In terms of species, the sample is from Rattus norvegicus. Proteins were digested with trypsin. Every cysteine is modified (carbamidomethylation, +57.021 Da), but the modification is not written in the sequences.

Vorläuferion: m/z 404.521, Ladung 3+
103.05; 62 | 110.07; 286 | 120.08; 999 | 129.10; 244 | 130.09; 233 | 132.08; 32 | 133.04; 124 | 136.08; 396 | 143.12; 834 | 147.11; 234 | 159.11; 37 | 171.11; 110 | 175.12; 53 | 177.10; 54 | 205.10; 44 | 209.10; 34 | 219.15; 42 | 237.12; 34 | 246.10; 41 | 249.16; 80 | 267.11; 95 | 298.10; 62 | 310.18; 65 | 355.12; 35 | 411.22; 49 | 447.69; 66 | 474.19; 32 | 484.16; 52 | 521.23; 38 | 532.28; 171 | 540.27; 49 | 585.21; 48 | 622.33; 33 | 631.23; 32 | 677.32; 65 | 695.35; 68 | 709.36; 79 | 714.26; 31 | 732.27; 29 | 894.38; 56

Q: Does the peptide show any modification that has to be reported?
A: No modification to report.

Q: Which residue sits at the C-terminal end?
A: Lysine, symbol K.

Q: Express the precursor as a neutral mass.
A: It comes to 1210.541 Da, via (m/z − 1.00728) × 3.

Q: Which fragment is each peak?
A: y1 = 147.11; y2 = 310.18; y3 = 411.22; y4 = 540.27; y5 = 677.32; y7 = 894.38; y7^2 = 447.69; y8^2 = 521.23; b2 = 171.11; y1-18 = 129.10; y1-17 = 130.09; a2 = 143.12; internal FG-28 = 177.10; internal FG = 205.10; internal HE = 267.11; internal CH = 298.10; internal GCH = 355.12; internal GCHE = 484.16; H immonium = 110.07; F immonium = 120.08; C(cam) immonium = 133.04; Y immonium = 136.08

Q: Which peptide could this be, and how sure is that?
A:
#1 AVFGCHETYK (high)

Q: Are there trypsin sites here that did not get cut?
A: Missed cleavages: none.